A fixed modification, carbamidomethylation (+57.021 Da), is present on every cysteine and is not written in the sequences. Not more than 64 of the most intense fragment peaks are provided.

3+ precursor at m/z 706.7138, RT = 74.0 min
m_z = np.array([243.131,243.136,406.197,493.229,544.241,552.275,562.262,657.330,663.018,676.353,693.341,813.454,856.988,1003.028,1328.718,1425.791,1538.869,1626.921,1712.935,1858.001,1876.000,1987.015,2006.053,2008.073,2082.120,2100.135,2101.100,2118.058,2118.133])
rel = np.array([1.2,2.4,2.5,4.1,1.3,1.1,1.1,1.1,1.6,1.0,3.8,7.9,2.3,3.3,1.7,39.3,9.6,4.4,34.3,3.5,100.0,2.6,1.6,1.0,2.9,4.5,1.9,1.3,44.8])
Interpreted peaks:
243.14: b2
406.20: b3
493.23: b4
693.34: b6
813.45: y15^2+
1003.03: y18^2+
1425.79: y13
1538.87: y14
1712.94: y16
1858.00: y17-H2O
1876.00: y17
1987.02: y18-H2O
2118.13: prec
Likeliest peptide: LEYSSLPWAERPVLVSSGK
Confidence: 0.90
PTMs: none; Formula: C97H152N24O29; Calculated mass: 2117.1157 Da; Intensity explained: 90%; Bond coverage: 6 of 18; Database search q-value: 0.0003; Precursor neutral mass: 2117.120 Da

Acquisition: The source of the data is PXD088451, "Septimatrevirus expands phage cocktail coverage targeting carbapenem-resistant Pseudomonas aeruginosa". Proteins extracted in SDT buffer at 95°C, FASP digestion with trypsin, peptides extracted with formic acid/acetonitrile into PEG-preloaded vials; nanoLC (RSLC, 2-column, 108 min) DDA on timsTOF HT. The digesting enzyme was trypsin. Mass spectrometer: timsTOF HT.